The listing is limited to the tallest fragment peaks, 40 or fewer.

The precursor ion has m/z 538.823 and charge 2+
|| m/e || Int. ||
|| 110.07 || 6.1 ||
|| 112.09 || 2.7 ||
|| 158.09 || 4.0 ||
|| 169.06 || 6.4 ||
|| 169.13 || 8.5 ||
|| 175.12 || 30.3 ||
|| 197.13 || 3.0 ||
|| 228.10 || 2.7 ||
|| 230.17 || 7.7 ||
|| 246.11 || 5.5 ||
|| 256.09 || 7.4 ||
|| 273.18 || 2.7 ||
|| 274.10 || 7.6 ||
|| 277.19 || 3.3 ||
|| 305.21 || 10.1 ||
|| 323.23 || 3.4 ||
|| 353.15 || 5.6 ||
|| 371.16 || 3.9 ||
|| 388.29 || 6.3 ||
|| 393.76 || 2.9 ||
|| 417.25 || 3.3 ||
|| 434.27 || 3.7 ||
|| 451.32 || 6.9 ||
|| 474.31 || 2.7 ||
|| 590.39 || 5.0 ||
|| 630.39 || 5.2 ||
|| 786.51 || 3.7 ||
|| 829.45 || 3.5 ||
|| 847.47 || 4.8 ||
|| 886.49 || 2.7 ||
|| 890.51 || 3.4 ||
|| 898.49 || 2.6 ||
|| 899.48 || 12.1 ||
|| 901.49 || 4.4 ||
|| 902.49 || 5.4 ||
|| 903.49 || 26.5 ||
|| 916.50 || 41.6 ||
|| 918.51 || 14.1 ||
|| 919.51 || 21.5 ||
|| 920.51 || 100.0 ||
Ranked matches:
* [Acetyl]-SGSPVK[TMTpro]R (confidence 99%)
Formula: C40[13C]7H82N12[15N]2O14
Theoretical neutral mass: 1075.6310 Da
Bonds covered: 4 of 6
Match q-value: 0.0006
From protein: Transaldolase (Taldo1, Q93092)
Position in protein: 2-8
Neutral mass: 1075.631 Da
Stretches of unproven order: G2-S3, V5-K6
Ion assignments: 112.09 imm. R-17, 158.09 y1-17, 169.06 b2-18, 175.12 y1, 246.11 a3, 256.09 b3-18, 274.10 b3, 305.21 cleaved tag, 353.15 b4-18, 371.16 b4, 393.76 y4-17^2+, 474.31 y6^2+, 590.39 y2-17, 786.51 y4-17

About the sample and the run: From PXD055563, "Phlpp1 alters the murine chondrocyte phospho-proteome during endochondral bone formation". This sample is of Mus musculus origin. Sample details: material: chondrocytes; extract: total protein (unenriched); fraction: 08. The digesting enzyme was trypsin. Analysis was carried out on Orbitrap Fusion Lumos.